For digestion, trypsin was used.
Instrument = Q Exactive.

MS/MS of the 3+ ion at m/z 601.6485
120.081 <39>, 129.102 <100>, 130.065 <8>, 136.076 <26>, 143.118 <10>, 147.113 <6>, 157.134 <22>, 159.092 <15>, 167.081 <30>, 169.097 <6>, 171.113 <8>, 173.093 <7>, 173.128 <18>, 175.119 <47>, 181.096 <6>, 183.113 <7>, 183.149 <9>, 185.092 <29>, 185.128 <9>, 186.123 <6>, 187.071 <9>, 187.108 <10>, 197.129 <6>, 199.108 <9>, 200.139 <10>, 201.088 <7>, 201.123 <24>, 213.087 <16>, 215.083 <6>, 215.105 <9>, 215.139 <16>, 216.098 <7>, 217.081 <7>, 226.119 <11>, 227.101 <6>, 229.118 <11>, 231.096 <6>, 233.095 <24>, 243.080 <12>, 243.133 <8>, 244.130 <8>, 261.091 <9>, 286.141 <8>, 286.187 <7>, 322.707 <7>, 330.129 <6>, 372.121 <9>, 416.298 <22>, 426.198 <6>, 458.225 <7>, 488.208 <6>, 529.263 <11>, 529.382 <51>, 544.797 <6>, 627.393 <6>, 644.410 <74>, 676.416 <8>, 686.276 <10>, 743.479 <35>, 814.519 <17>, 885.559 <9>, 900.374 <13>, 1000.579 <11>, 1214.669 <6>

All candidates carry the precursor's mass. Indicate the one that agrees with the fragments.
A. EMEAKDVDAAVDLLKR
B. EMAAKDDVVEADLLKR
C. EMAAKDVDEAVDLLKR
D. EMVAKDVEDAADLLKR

Result: A, EMEAKDVDAAVDLLKR. For the b and y ions, the match counts are 11 for A, 6 for B, 8 for C and 6 for D.

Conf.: near certain, 99%
Fragment matches:
644.410 y5
529.382 y4
175.119 y1
743.479 y6
233.095 a2
416.298 y3
814.519 y7
900.374 b8-18
243.080 b2-18
1000.579 y9
686.276 b6-18
200.139 y3-17(2+)
885.559 y8
372.121 b3-18
261.091 b2
286.141 VDA internal
286.187 y2-17
322.707 y5(2+)
458.225 KDVD internal
1214.669 y11
330.129 DVD internal